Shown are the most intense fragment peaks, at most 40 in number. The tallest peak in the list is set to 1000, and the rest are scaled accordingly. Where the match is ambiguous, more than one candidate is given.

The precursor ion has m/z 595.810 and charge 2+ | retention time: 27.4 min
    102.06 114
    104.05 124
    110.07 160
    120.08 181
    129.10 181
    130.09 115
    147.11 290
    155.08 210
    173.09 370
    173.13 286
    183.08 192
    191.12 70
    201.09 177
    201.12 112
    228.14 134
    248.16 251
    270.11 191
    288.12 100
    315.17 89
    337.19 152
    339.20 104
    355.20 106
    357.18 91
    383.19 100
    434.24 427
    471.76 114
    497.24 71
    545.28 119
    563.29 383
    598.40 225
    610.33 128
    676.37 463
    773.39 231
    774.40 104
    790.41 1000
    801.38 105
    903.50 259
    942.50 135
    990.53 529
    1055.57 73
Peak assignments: y1 +K at 147.11; y2 +T at 248.16; y3 +W at 434.24; y4 +E at 563.29; y5 +L at 676.37; y6 +N at 790.41; y7 +L at 903.50; y8 +S at 990.53; b2 +EA at 201.09; b3 +S at 288.12; y1-H2O at 129.10; y1-NH3 at 130.09; y4-H2O at 545.28; y6-NH3 at 773.39; b2-H2O at 183.08; b3-H2O at 270.11; b4-H2O at 383.19; b5-H2O at 497.24; b6-H2O at 610.33; a1 at 102.06; a2 at 173.09; internal-SL-CO at 173.13; internal-SL at 201.12; internal-LN at 228.14; internal-SLN at 315.17; internal-NLE at 357.18
Best match: EASLNLEWTK - 99%
Calculated mass: 1189.5979 Da
Bonds covered: 8 of 9
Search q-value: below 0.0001
From protein: Efflux transporter periplasmic adaptor subunit (C3Y92_13035, A0A4P6I2N6)
Protein positions: 173-182
Precursor neutral mass: 1189.605 Da
Order taken from the database: E1-A2

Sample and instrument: Proteins were cut into peptides with trypsin. Tandem mass spectra were obtained on Orbitrap Exploris 480 by means of HCD fragmentation.